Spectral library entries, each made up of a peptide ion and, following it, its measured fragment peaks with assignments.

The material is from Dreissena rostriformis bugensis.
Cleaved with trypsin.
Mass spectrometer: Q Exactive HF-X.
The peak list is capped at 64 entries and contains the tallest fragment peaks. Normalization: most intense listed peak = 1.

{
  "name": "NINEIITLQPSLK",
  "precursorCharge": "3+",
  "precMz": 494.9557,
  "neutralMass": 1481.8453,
  "mz": [101.071,110.072,115.086,120.081,129.102,136.075,143.082,147.112,155.118,159.092,167.081,169.132,175.119,183.113,185.091,187.145,197.130,200.139,201.123,211.187,215.140,216.098,226.082,228.134,231.113,233.164,242.151,244.092,244.165,245.127,260.197,280.164,288.200,298.177,339.165,339.218,340.881,342.176,347.227,357.174,410.625,410.682,444.282,446.278,454.194,471.220,474.281,554.327,555.315,573.347,584.309,616.374,630.368,660.383,661.311,685.419,686.409,727.362,743.443,774.406,786.470,846.459],
  "intensity": [0.203,0.079,0.080,0.599,0.287,0.238,0.081,0.285,0.096,0.349,0.156,0.078,0.207,0.115,0.097,0.266,0.060,0.490,0.229,0.055,0.107,0.098,0.076,0.321,0.074,0.078,0.060,0.375,0.123,0.078,0.139,0.066,0.093,0.102,0.082,0.059,0.061,0.155,0.132,0.310,0.120,0.098,1.000,0.064,0.072,0.525,0.158,0.234,0.380,0.128,0.091,0.060,0.070,0.227,0.133,0.135,0.065,0.107,0.110,0.091,0.364,0.078],
  "ion": ["imm Q","","","","y1-H2O","","","y1","","","","","","","","","","a2","","","","","","b2","","","","","","","y2","int. PSL-H2O","","int. PSL","int. INE-H2O","","","b3","y3","int. INE","","","y4","","b4-NH3","b4","","y5-H2O","y5-NH3","","","","","","","y6","","","","","y7",""]
}
Posterior probability: 99%

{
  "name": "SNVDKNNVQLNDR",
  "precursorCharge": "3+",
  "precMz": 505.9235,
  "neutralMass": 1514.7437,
  "mz": [101.072,102.055,110.072,115.051,120.081,129.066,129.102,130.086,136.076,141.102,143.118,147.113,157.061,157.134,171.113,173.128,174.088,175.119,183.114,185.056,185.129,186.125,197.129,202.065,202.083,213.088,213.670,216.135,226.119,226.155,228.135,240.134,242.186,244.131,244.166,258.146,275.208,290.146,301.062,304.166,404.189,410.133,419.997,517.274,526.263,571.291,627.320,628.303,637.344,641.296,645.333,658.318,730.421,744.394,745.386,755.332,756.347,772.359,834.441,849.513,858.445,960.508,972.492,1090.562],
  "intensity": [0.087,0.120,0.176,0.070,0.035,0.050,1.000,0.093,0.045,0.041,0.091,0.187,0.103,0.120,0.034,0.072,0.062,0.299,0.039,0.060,0.074,0.040,0.041,0.046,0.317,0.040,0.040,0.038,0.064,0.049,0.047,0.041,0.040,0.060,0.076,0.035,0.040,0.049,0.048,0.039,0.118,0.037,0.050,0.290,0.034,0.058,0.070,0.177,0.037,0.039,0.397,0.042,0.044,0.039,0.035,0.079,0.034,0.098,0.060,0.059,0.065,0.040,0.123,0.040],
  "ion": ["imm Q","","","","","","","","","","","","","","","","a2","y1","","b2-NH3","","","","","b2","","","","","","","","","","","","","y2","","","y3","","","y4","b5-H2O","","y5-H2O","y5-NH3","","b6-NH3","y5","b6","","","","b7-NH3","","b7","","","y7","","y8",""]
}
Posterior probability: 99%

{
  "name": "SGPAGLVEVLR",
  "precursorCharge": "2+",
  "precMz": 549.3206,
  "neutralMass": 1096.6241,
  "mz": [110.072,115.050,115.087,120.081,129.102,130.087,136.076,141.102,147.113,155.081,159.092,169.098,170.060,175.119,183.113,183.150,186.087,186.124,187.145,199.181,201.124,211.144,213.087,215.139,226.119,227.176,229.119,242.114,261.158,285.156,294.181,311.208,339.206,342.204,352.160,380.146,387.272,393.249,431.261,477.293,479.210,499.246,516.314,536.248,545.304,570.215,594.231,597.370,615.382,644.374,653.363,655.381,708.296,728.466,785.487,823.320,856.526,871.452,872.484,885.358,894.478,912.512,986.484,1000.370],
  "intensity": [0.157,0.148,0.111,0.136,0.304,0.127,0.175,0.208,0.292,0.085,0.136,0.177,0.086,0.305,0.161,0.234,0.092,0.087,0.096,0.644,0.273,0.076,0.095,0.077,0.198,0.134,0.262,0.297,0.115,0.141,0.171,0.091,0.097,0.167,0.085,0.112,0.119,0.162,0.083,0.154,0.107,0.079,0.224,0.075,0.141,0.175,0.205,0.080,0.526,0.179,0.108,0.110,0.123,0.267,1.000,0.080,0.563,0.109,0.417,0.078,0.137,0.093,0.130,0.078],
  "ion": ["","","","","","","","","","","","","","y1","","","","","","","","","","","int. GPA","","","b3","","","","","int. PAGL","int. LVE","b5-H2O","","y3","y7++","","y9++","","","y4","","","","","y5-H2O","y5","","","","","y6","y7","","y8","","","","","","",""]
}
Posterior probability: 99%

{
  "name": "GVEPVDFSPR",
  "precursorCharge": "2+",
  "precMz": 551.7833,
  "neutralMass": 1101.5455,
  "mz": [101.072,102.055,104.053,110.072,120.081,129.102,130.087,136.076,147.113,149.075,157.097,169.134,173.129,175.119,185.092,185.165,187.144,197.129,201.123,209.092,213.087,215.139,217.137,240.135,246.127,255.146,258.146,272.173,292.079,312.152,359.204,369.186,409.215,423.190,462.231,488.259,506.273,517.274,517.758,534.269,575.311,614.303,621.298,623.795,642.292,685.335,688.400,696.313,713.331,720.368,730.351,757.366,798.419,809.404,817.419,822.425,826.422,827.414,860.414,888.417,906.422,928.456,946.467,1034.511],
  "intensity": [0.076,0.208,0.384,0.213,0.321,1.000,0.194,0.229,0.269,0.136,0.410,0.386,0.085,0.239,0.147,0.089,0.129,0.138,0.100,0.117,0.196,0.107,0.093,0.067,0.072,0.083,0.062,0.093,0.087,0.109,0.194,0.061,0.194,0.069,0.077,0.060,0.527,0.083,0.347,0.063,0.080,0.064,0.684,0.148,0.159,0.110,0.120,0.205,0.217,0.318,0.101,0.074,0.160,0.128,0.917,0.061,0.138,0.075,0.078,0.081,0.072,0.066,0.125,0.205],
  "ion": ["","imm E","","","imm F","a2","","","","","b2","int. PV-CO","","y1","int. SP","","","int. PV","","","","","","","","y2-NH3","a3","y2","","","y3","","y7++","","","y4-H2O","y4","","","","","","y5","","","","","","","y6","","","","","y7","","","","","","","","y8",""]
}
Posterior probability: 90%